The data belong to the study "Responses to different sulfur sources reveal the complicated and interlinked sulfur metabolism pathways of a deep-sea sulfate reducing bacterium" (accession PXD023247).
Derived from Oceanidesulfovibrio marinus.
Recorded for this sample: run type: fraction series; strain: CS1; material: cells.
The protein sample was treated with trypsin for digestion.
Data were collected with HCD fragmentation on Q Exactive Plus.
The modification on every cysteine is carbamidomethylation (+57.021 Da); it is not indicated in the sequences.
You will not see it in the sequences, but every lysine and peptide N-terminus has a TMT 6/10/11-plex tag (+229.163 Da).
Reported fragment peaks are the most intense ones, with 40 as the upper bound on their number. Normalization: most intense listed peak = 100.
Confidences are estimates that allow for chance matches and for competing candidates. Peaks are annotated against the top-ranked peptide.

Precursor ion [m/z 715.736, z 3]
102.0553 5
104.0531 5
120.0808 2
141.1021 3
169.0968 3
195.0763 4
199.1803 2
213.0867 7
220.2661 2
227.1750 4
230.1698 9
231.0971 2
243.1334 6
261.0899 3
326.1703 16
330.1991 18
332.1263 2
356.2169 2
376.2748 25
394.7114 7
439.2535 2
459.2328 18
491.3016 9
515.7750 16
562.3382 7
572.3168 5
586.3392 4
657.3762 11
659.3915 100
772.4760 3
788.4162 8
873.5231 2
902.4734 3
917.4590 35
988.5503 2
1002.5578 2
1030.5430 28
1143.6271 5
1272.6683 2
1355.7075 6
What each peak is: 376.27 y1 +K, 491.30 y2 +D, 562.34 y3 +A, 659.39 y4 +P, 330.20 y4++, 772.48 y5 +I, 873.52 y6 +T, 1002.56 y7 +E, 586.34 b3 +NLE, 657.38 b4 +A, 788.42 b5 +M, 917.46 b6 +E, 1030.54 b7 +L, 1143.63 b8 +L, 1272.67 b9 +E, 1355.71 b10-H2O, 141.10 internal PA-CO, 169.10 internal PA, 199.18 internal LL-CO, 213.09 internal ET-H2O, 227.18 internal LL, 231.10 internal ET, 243.13 internal LE, 261.09 internal ME, 332.13 internal EAM, 356.22 internal ELL, 102.06 imm(E), 104.05 imm(M), 230.17 intact tag
Peptide call: NLEAMELLETIPADK (confident)
Elemental formula: C89[13C]8H163N19[15N]2O30S
Intensity explained: 81%
Backbone bonds with an ion: 12 of 14
Source protein: Tetratricopeptide repeat protein (E8L03_04855, A0ABX6NCG9)
Species: Oceanidesulfovibrio marinus
Residues whose order the peaks leave open: N1-E3